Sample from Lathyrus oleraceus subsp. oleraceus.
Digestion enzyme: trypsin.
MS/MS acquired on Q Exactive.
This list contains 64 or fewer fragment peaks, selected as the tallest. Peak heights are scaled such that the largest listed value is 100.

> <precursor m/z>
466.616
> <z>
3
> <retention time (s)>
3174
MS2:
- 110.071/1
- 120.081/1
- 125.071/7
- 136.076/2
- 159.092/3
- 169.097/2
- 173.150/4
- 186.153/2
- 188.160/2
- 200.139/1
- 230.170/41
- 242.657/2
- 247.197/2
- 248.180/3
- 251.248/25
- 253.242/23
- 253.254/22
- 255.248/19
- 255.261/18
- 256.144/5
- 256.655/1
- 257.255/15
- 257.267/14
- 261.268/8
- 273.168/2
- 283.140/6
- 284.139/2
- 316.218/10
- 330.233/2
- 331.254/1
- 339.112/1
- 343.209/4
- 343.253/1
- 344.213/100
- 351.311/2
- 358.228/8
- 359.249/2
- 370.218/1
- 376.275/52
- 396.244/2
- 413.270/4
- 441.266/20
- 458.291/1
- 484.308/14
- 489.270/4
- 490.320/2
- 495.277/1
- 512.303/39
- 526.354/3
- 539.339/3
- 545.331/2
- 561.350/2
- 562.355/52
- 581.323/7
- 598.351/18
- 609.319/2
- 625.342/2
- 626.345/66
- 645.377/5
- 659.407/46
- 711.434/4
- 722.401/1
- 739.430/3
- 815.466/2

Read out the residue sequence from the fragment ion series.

Precursor m/z 466.616, charge 3+, neutral mass 1396.826 Da.

Stepping through the y ions from the C-terminus, beginning from water plus a proton (19.018):
y1 376.275: +357.257 = K(+229.16)
y2 562.355: +186.080 = W
y3 659.407: +97.052 = P
Difference between MH+ and the last y ion: 738.43 = an open gap

Starting from a proton (1.007), the b series reads from the N-terminus:
b1 344.213: +343.206 = N with the terminal +229.16
b2 441.266: +97.053 = P
b3 512.303: +71.037 = A
b4 626.345: +114.042 = N
b5 739.430: +113.085 = L/I
Interval from the last b ion to the full peptide (MH+ less H2O): 640.39 = an open gap

Result: (+229.16)-NPANLPWK(+229.16), 1396.823 Da (calculated). The ladders do not distinguish L from I.

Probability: 0.99
Annotation: 376.28 = y1; 562.36 = y2; 659.41 = y3; 344.21 = b1; 441.27 = b2; 512.30 = b3; 626.35 = b4; 739.43 = b5; 359.25 = y1-NH3; 545.33 = y2-NH3; 273.17 = y2-NH3++; 495.28 = b3-NH3; 609.32 = b4-NH3; 722.40 = b5-NH3; 316.22 = a1; 413.27 = a2; 484.31 = a3; 598.35 = a4; 711.43 = a5; 169.10 = int. PA; 256.14 = int. PW-CO; 283.14 = int. PAN; 284.14 = int. PW; 159.09 = immonium W; 230.17 = tag ion